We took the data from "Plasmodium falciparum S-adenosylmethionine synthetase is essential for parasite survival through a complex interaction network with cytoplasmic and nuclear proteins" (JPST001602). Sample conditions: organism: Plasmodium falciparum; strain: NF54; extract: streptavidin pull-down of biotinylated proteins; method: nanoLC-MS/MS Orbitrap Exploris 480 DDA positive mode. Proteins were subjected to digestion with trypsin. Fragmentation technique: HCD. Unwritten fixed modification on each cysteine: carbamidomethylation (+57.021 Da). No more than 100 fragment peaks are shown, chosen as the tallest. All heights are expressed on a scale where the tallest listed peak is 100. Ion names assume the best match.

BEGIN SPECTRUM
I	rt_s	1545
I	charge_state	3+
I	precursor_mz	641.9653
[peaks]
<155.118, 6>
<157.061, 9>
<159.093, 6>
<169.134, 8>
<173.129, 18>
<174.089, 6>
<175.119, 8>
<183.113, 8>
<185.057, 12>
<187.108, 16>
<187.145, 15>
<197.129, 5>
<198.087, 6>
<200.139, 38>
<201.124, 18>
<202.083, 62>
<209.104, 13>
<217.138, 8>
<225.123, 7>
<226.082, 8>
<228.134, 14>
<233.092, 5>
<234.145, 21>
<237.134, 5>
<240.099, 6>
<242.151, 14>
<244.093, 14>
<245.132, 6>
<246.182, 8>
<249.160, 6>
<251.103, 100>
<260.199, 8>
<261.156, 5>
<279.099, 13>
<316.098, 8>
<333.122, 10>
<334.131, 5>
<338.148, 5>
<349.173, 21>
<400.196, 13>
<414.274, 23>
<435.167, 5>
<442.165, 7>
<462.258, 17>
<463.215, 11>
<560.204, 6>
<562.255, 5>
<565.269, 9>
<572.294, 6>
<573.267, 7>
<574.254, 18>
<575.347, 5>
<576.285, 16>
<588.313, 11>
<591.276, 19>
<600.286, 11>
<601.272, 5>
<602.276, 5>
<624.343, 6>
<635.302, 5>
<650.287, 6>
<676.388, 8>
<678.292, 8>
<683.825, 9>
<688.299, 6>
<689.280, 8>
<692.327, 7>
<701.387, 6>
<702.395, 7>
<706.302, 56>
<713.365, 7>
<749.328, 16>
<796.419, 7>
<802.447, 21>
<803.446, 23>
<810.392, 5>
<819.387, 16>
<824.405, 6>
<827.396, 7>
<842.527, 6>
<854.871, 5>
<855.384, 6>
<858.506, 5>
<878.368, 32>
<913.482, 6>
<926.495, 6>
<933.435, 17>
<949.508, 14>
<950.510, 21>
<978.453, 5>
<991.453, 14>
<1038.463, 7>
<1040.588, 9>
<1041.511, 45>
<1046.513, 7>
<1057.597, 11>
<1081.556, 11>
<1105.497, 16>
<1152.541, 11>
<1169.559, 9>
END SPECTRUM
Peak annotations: y2 at 234.145, a2 at 251.103, b2 at 279.099, int. HAE at 338.148, y3 at 349.173, int. YVH at 400.196, b3 at 442.165, y4 at 463.215, y5-H2O at 573.267, y5-NH3 at 574.254, y5 at 591.276, b5 at 678.292, y6-NH3 at 689.280, y12 2+ at 692.327, y6 at 706.302, b6 at 749.328, y7 at 819.387, b7 at 878.368, y8 at 933.435, b8 at 991.453, y9 at 1046.513, b9 at 1105.497
Leading candidate: DYYVHAEINIDQNDSK
Posterior probability: 99%
Mods: none
Elemental formula: C83H122N22O31
Monoisotopic mass: 1922.8646 Da
Cleavages seen: 13 of 15
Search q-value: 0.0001
Neutral mass: 1922.874 Da
Stretches of unproven order: D1-Y2, S15-K16